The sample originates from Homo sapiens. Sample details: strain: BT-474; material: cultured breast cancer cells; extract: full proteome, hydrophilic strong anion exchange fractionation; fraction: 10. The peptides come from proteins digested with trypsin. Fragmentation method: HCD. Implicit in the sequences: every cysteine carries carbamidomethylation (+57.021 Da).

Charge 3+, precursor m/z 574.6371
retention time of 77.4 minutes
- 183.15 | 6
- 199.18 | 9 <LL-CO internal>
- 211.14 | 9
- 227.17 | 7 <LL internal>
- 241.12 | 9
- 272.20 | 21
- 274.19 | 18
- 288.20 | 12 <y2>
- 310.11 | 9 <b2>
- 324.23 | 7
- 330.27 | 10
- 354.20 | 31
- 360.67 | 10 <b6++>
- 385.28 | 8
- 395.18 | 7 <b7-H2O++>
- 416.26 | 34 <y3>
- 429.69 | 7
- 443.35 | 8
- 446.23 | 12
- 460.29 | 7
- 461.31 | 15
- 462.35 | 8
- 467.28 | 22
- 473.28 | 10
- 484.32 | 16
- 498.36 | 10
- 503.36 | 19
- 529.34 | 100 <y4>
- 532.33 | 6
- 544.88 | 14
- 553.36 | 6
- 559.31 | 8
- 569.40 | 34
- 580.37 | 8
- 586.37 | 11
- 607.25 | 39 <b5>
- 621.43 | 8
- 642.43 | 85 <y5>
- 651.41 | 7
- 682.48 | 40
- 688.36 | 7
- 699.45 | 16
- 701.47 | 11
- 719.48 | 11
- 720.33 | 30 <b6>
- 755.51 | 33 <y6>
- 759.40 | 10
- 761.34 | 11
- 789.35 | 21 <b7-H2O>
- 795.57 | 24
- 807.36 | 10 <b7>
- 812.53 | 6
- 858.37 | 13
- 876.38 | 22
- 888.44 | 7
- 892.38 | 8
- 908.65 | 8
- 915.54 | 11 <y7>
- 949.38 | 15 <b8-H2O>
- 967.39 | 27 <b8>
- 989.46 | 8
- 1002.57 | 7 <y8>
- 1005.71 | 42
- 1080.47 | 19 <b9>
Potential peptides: {"(+43.01)-EHPEALSCLLLQLR": "near certain"}
Molecular formula: C74H124N22O23S | Protein match: Integrator complex subunit 3 (INTS3, Q68E01) | Position in protein: 836-849 | Taxon: Homo sapiens | Residues the ladder does not order: E1-H2, P3-A5, L13-R14